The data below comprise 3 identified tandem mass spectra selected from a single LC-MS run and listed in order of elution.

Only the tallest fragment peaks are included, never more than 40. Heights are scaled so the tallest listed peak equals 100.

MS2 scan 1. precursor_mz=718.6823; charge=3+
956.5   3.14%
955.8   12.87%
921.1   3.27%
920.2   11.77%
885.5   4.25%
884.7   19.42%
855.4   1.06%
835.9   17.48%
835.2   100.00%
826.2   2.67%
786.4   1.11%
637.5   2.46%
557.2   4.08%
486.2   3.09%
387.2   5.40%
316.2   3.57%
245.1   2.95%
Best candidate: DEAAVPSTVHC[Carbamidomethyl]DHLIQAYK (probable)
Fragment matches: y14²⁺ (835.2), y15²⁺ (884.7), y17²⁺ (955.8), y16²⁺ (920.2), b4 (387.2), y14³⁺ (557.2), b3 (316.2), b5 (486.2), b2 (245.1), y17³⁺ (637.5)

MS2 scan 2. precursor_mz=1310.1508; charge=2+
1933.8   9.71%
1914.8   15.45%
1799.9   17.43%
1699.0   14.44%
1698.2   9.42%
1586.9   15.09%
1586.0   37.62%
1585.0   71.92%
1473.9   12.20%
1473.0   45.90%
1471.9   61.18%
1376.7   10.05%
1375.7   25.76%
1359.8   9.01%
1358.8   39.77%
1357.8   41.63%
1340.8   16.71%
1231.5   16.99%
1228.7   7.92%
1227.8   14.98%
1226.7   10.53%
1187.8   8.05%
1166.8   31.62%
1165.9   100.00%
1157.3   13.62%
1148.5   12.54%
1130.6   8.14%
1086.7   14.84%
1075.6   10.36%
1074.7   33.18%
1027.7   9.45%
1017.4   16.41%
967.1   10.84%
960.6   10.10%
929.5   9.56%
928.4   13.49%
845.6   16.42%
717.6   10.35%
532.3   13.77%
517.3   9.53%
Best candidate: ASMPGMMDTILNLGLNDQTVEGLAK (secure)
Fragment matches: y22²⁺ (1165.9), y15 (1585.0), y14 (1471.9), y14 13C (1473.0), y13 (1357.8), y13 13C (1358.8), y15 13C (1586.0), y10 (1074.7), b13 (1375.7), y23²⁺ (1231.5), y13-NH3 (1340.8), y8 (845.6), b10-H2O (1017.4), y12-NH3 (1227.8), y12-H2O (1226.7), y10 13C (1075.6), y7 (717.6), y9 (960.6), b13 13C (1376.7), y5 (517.3), y16 (1698.2), b11-H2O (1130.6), y11 (1187.8), y12-NH3 13C (1228.7)

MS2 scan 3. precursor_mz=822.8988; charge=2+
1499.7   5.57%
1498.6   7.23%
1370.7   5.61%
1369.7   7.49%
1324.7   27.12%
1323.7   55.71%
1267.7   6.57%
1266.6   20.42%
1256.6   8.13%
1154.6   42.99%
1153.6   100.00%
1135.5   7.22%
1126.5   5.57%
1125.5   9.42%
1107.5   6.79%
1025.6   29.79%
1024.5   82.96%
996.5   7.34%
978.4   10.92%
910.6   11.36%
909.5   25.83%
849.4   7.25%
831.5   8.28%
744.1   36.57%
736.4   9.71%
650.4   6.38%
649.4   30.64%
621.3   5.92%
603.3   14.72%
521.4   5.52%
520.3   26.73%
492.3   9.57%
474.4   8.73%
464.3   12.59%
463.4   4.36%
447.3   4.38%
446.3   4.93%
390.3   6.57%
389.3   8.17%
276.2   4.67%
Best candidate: TGYGLEDLFEMIEK (secure)
Fragment matches: y9 (1153.6), y8 (1024.5), y11 (1323.7), y9 13C (1154.6), y12²⁺ (744.1), y5 (649.4), y8 13C (1025.6), y11 13C (1324.7), y4 (520.3), y7 (909.5), y10 (1266.6), b6-H2O (603.3), a5 (464.3), y7 13C (910.6), b9-H2O (978.4), b7 (736.4), b5 (492.3), b10 (1125.5), b5-H2O (474.4), b8-H2O (831.5), y3 (389.3), b11 (1256.6), b12 (1369.7), b9 (996.5), b8 (849.4), b13 (1498.6), y9-H2O (1135.5), b10-H2O (1107.5), y10 13C (1267.7), y5 13C (650.4), b6 (621.3), b12 13C (1370.7), b10 13C (1126.5), b13 13C (1499.7), y4 13C (521.4), y7-H2O²⁺ (446.3), y2 (276.2)

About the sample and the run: The study tests whether the histone-fold protein Bd0055 is an abundant chromatin component in the predatory bacterium Bdellovibrio bacteriovorus. Label-free proteomics was done on whole cell extracts of attack-phase cells and on sucrose-gradient fractions (soluble top fraction versus nucleoid fraction) to measure protein abundance and nucleoid enrichment. This deposit holds whole cell extract runs and top-fraction runs, each in duplicate. Sample conditions: organism: Bdellovibrio bacteriovorus; material: cells; extract: sucrose gradient top fraction (soluble cytosolic proteins); method: LTQ Orbitrap Velos, CID, 120 min stepped gradient. The proteins had been digested by trypsin. Fragment ions were generated by CID. MS2 resolution: low (0.5 m/z tolerance).